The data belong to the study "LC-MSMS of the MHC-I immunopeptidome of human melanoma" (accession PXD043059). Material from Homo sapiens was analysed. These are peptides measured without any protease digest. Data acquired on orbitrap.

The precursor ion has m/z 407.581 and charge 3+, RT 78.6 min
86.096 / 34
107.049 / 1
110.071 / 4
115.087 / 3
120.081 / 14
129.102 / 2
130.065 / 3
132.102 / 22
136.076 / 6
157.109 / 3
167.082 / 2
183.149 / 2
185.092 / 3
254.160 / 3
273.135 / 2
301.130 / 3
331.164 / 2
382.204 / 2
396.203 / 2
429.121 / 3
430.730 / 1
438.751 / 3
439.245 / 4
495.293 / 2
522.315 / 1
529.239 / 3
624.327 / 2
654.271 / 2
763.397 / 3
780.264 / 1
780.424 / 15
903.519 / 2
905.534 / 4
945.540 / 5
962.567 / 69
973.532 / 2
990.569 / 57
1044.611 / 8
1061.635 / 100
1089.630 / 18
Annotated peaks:
y1 132.10
b2 254.16
b5 624.33
b6 780.42
b7(2+) 439.25
b8 990.57
b9 1089.63
b6-NH3 763.40
b6-NH3(2+) 382.20
b7-NH3(2+) 430.73
b8-NH3 973.53
a8 962.57
a9 1061.64
immonium L/I 86.10
Candidate sequences:
  RPSPWRPLVL - 99%
Molecular formula: C58H93N17O12; Bonds covered: 6 of 9; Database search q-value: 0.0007; From protein: Cysteine protease ATG4B (ATG4B, Q9Y4P1)